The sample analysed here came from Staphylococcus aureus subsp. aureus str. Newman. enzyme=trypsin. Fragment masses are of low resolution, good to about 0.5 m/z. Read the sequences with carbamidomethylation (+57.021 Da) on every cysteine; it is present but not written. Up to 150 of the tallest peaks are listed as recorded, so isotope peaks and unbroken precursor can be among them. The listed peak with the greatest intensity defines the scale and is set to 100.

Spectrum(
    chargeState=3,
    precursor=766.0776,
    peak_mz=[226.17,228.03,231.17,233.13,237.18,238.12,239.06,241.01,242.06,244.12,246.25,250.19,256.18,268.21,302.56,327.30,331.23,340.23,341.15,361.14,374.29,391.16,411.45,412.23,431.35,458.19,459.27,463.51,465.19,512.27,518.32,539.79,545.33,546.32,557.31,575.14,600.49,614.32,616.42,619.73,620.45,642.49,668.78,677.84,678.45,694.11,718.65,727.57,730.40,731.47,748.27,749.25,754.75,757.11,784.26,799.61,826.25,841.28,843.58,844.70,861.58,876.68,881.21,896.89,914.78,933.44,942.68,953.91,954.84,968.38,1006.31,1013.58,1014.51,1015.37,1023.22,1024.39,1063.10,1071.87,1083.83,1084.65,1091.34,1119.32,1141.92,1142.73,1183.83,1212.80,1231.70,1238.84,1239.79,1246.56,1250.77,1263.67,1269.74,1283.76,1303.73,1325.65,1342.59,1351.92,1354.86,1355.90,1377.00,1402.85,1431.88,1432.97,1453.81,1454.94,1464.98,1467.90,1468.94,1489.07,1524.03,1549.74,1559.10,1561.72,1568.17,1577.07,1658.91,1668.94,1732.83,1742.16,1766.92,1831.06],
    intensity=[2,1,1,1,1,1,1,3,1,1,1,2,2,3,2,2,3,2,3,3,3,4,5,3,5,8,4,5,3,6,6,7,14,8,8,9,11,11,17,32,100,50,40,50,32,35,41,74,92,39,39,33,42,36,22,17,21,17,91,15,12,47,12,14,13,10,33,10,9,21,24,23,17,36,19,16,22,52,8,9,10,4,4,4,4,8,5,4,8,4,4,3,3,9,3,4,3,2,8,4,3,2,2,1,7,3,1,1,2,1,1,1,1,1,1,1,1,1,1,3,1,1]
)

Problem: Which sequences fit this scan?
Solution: TMGATGLK[Label:13C(6)15N(2)]EVSEAAVLNANYIK[Label:13C(6)15N(2)], probability 98%

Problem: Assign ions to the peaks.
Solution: 268.21 (y2), 361.14 (b4), 431.35 (y3), 545.33 (y4), 614.32 (b7-H2O), 616.42 (y5), 642.49 (b13 2+), 668.78 (b14-H2O 2+), 677.84 (b14 2+), 718.65 (b15-H2O 2+), 727.57 (b15 2+), 730.40 (y6), 731.47 (y6 isotope), 784.26 (b16 2+), 841.28 (b17 2+), 843.58 (y7), 844.70 (y7 isotope), 876.68 (b18 2+), 933.44 (b19 2+), 942.68 (y8), 1006.31 (b20-H2O 2+), 1013.58 (y9), 1014.51 (y9 isotope), 1015.37 (b20 2+), 1071.87 (b21 2+), 1083.83 (b11), 1084.65 (y10), 1212.80 (b12), 1283.76 (b13), 1354.86 (b14), 1355.90 (b14 isotope), 1453.81 (b15), 1454.94 (b15 isotope)

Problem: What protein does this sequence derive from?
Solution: Probable glycine dehydrogenase (decarboxylating) subunit 2 (gcvPB, A6QH79), residues 343 to 364.